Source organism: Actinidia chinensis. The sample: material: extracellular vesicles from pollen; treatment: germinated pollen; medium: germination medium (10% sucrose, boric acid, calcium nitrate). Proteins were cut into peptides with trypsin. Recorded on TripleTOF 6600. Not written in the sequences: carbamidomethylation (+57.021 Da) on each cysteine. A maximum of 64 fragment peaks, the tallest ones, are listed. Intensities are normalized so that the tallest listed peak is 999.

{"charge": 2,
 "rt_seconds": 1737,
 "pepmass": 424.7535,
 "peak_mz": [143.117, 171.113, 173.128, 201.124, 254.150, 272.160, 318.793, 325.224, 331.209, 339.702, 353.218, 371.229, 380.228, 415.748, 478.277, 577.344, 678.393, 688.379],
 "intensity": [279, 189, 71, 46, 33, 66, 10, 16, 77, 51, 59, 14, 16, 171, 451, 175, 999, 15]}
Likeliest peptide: AVTVFGVR, secure, 99%
Bonds covered: 4 of 7
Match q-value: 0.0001
Order taken from the database: A1-V2, G6-R8
Annotation:
678.393 → y6
478.277 → y4
143.117 → a2
171.113 → b2
577.344 → y5
415.748 → parent-H2O^2+
331.209 → y3
173.128 → internal VT-CO
272.160 → b3
353.218 → b4-H2O
339.702 → y6^2+
201.124 → internal VT
254.150 → b3-H2O
380.228 → y7-H2O^2+
371.229 → b4